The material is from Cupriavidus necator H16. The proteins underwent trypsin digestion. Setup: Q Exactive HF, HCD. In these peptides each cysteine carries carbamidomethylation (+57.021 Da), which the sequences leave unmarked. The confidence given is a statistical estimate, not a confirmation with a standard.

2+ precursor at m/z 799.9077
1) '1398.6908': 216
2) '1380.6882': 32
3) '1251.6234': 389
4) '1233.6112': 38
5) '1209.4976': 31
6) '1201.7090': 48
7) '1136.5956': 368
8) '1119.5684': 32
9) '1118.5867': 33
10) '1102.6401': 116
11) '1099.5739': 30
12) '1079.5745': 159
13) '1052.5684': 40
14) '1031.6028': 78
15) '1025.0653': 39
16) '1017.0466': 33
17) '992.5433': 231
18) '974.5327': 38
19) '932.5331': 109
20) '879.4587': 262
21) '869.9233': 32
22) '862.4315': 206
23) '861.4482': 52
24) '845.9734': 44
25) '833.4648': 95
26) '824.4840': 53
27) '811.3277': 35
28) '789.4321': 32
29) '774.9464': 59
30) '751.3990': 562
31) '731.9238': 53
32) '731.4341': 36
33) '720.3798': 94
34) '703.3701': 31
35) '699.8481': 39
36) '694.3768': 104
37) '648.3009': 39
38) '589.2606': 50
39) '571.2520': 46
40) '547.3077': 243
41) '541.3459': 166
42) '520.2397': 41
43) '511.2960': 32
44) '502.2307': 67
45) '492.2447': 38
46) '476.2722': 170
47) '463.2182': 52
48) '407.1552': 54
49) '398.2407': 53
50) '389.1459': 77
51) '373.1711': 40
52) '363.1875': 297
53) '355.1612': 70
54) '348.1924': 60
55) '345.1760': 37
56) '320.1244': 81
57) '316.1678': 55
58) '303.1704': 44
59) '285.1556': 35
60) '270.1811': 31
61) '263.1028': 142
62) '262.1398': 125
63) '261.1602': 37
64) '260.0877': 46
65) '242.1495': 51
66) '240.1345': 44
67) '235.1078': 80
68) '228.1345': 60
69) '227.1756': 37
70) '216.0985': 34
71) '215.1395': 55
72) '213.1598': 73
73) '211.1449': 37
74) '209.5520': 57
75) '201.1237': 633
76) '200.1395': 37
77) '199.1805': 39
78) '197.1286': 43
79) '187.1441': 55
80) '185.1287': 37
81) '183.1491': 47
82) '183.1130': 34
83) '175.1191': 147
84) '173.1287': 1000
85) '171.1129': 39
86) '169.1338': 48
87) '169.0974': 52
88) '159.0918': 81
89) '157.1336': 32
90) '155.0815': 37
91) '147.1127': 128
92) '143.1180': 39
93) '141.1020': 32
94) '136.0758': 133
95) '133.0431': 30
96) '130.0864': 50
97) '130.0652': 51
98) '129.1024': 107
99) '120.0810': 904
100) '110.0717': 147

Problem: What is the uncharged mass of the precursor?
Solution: Taking the proton mass 1.00728 off the m/z and then multiplying by 2 gives 1597.801 Da.

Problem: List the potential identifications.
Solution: SLFDGSLQGFALTDK
Posterior probability: 0.99

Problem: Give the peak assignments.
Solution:
  120.0810 F immonium
  129.1024 y1-H2O
  130.0864 y1-NH3
  147.1127 y1
  157.1336 int(AL-CO)
  173.1287 a2
  183.1130 b2-H2O
  185.1287 int(AL)
  187.1441 int(LT-CO)
  197.1286 int(LT-H2O)
  201.1237 b2
  215.1395 int(LT)
  235.1078 int(FD-CO)
  242.1495 int(LQ)
  260.0877 int(DGS)
  261.1602 int(LF)
  262.1398 y2
  263.1028 int(FD)
  320.1244 int(FDG)
  345.1760 y3-H2O
  348.1924 b3
  363.1875 y3
  373.1711 int(DGSL)
  407.1552 int(FDGS)
  463.2182 b4
  476.2722 y4
  492.2447 a5
  502.2307 b5-H2O
  520.2397 b5
  547.3077 y5
  589.2606 b6-H2O
  694.3768 y6
  699.8481 y13^2
  751.3990 y7
  861.4482 y8-H2O
  862.4315 y8-NH3
  879.4587 y8
  974.5327 y9-H2O
  992.5433 y9
  1079.5745 y10
  1118.5867 y11-H2O
  1119.5684 y11-NH3
  1136.5956 y11
  1233.6112 y12-H2O
  1251.6234 y12
  1380.6882 y13-H2O
  1398.6908 y13

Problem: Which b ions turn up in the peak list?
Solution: b2, b3, b4 and b5.

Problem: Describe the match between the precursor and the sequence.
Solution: The calculated value is m/z 799.9067, and the resulting error is +1.3 ppm.